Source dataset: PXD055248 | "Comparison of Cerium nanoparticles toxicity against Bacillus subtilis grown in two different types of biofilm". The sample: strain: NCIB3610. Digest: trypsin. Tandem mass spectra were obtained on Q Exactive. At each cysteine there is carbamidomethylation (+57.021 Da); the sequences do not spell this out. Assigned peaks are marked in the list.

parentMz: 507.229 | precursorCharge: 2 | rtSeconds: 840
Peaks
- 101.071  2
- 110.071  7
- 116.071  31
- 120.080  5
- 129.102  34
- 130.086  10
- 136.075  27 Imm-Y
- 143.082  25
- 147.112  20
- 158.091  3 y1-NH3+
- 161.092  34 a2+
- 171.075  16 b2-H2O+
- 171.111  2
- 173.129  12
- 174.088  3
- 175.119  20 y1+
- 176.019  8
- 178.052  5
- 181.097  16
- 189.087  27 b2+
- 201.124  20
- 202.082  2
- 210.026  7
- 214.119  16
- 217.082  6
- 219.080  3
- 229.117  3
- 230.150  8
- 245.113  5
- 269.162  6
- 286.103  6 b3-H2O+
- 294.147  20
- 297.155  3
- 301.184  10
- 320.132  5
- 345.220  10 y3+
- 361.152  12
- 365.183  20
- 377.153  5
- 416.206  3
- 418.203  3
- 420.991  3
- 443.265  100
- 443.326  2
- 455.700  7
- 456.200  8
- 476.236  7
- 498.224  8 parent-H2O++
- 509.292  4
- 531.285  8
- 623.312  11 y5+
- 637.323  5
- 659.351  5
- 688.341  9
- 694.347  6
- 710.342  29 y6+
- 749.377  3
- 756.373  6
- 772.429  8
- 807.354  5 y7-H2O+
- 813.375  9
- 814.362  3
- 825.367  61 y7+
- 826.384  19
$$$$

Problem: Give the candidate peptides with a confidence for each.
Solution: STDSDYGLR
ID confidence: 99%

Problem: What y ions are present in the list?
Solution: y1, y3, y5, y6 and y7.

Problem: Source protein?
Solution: Manganese-binding lipoprotein MntA (mntA, O34385), residues 219 to 227.

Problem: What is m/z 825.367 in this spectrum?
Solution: The ion y7+ accounts for m/z 825.367: the last 7 residues (DSDYGLR), charge 1+.